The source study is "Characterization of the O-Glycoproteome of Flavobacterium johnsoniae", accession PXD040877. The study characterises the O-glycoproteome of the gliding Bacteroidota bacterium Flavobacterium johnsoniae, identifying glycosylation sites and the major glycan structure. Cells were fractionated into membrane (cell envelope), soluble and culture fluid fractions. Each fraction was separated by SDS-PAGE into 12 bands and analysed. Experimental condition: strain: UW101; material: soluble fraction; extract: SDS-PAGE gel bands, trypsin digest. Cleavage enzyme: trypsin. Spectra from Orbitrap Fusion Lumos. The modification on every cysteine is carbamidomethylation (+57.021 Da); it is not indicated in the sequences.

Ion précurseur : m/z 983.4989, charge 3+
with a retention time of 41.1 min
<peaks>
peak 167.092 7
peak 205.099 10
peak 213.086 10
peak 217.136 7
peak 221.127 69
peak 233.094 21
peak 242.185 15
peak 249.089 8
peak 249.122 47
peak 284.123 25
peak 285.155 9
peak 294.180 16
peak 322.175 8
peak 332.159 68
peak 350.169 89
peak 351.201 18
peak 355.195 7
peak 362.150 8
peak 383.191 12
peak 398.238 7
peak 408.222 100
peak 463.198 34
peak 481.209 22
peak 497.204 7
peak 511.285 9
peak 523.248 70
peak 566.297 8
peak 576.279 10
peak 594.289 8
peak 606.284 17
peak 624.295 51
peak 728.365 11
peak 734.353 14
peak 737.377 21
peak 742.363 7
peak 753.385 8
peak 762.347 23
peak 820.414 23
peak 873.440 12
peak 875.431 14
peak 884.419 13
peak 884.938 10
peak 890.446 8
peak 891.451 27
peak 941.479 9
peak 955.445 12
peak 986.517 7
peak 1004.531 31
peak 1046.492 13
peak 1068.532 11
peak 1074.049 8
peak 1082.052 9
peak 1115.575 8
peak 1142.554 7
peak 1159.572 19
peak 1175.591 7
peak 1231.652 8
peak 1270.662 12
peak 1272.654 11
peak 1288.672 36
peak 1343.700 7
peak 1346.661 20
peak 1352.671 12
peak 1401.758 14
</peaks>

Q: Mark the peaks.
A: 205.099 = TM-CO internal; 213.086 = PD internal; 221.127 = a2; 233.094 = TM internal; 242.185 = IK internal; 249.122 = b2; 284.123 = PDA internal; 285.155 = VAN internal; 294.180 = y2; 322.175 = a3; 332.159 = b3-H2O; 350.169 = b3; 351.201 = y3; 383.191 = PDAV internal; 398.238 = IGNI internal; 408.222 = y4; 463.198 = b4-H2O; 481.209 = b4; 523.248 = y5; 566.297 = a5; 576.279 = b5-H2O; 594.289 = b5; 606.284 = y6-H2O; 624.295 = y6; 737.377 = y7; 742.363 = b14^2; 820.414 = y8-CH4SO; 875.431 = b17-H2O^2; 884.419 = y8; 891.451 = y9-CH4SO; 955.445 = y9; 1004.531 = y10-CH4SO; 1068.532 = y10; 1231.652 = y12-CH4SO; 1346.661 = b13; 1352.671 = y13; 1401.758 = y14-CH4SO

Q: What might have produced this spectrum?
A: TFTMIKPDAVANGHIGNILAM[Oxidation]ITN[Deamidated]GGFK - 99%

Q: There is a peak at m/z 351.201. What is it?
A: The ion observed at m/z 351.201 is y3. It represents the last 3 residues (GFK), charge 1+.

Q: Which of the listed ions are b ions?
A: b2, b3, b4, b5, b13 and b14.

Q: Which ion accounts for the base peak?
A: Assignment for m/z 408.222: y4, i.e. the last 4 residues (GGFK), charge 1+.